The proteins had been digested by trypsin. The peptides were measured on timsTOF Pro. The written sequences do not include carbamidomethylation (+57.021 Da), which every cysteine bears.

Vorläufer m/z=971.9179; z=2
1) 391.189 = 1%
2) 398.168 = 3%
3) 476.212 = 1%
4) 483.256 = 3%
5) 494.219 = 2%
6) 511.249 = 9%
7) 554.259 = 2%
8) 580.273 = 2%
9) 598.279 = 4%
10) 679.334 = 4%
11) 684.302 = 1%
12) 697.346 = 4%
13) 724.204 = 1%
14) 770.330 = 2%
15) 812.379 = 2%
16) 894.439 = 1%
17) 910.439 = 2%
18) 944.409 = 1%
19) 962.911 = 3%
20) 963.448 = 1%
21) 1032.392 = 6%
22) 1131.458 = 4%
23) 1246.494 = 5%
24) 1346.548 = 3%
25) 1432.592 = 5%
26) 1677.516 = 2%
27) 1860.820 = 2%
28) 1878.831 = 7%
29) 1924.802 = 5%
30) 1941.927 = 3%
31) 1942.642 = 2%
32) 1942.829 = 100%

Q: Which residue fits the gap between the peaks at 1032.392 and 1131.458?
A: Delta = 99.066; match: valine (V) (residue mass 99.068).

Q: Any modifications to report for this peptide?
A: Yes, this peptide has oxidation on M11.

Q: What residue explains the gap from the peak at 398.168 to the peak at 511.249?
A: Delta = 113.081; match: leucine or isoleucine (L/I) (residue mass 113.084).

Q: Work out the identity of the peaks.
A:
- precursor, 1942.829
- b(5), 511.249
- y(8), 1032.392
- y(10), 1246.494
- y(12), 1432.592
- b(7)-H2O, 679.334
- y(9), 1131.458
- b(7), 697.346
- b(6), 598.279
- a(5), 483.256
- b(4), 398.168
- precursor-H2O++, 962.911
- b(8), 812.379
- b(6)-H2O, 580.273
- b(5)-NH3, 494.219
- y(4), 554.259
- y(6), 770.330
- y(3), 391.189

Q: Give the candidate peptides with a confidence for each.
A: GPQDISVDVDM[Oxidation]SEYSER (confidence 99%)